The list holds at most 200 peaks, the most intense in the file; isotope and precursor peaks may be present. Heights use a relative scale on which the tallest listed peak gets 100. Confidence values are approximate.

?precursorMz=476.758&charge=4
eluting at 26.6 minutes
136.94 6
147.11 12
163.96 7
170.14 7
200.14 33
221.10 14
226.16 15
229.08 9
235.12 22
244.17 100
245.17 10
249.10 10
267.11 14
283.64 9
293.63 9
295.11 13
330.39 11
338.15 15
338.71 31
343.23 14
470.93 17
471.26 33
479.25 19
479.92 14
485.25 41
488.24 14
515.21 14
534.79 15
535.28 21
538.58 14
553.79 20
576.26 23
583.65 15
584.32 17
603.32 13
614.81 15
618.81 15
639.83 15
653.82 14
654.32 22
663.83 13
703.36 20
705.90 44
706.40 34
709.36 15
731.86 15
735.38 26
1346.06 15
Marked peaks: 147.11 = y1; 244.17 = y2; 343.23 = y3; 338.71 = y6^2; 705.90 = y13^2; 470.93 = y13^3; 614.81 = b11^2; 731.86 = b13^2; 488.24 = b13^3; 226.16 = y2-H2O; 654.32 = b12-H2O^2; 200.14 = a2; 235.12 = int. HP; 249.10 = int. EH-H2O; 267.11 = int. EH; 338.15 = int. AEH; 245.17 = y2+i; 706.40 = y13^2+i
Hits:
* (cam)-VAEHPPRPASEPHVVPK (prob. 0.20)
* VAEH(cam)PPRPASEPHVVPK (prob. 0.15)

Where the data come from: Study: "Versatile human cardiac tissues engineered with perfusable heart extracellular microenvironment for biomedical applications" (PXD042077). Biological source: Sus scrofa domesticus. Sample details: material: decellularized heart extracellular matrix hydrogel. Protease: trypsin. Mass spectrometer: Q Exactive HF. Fragmentation method: HCD.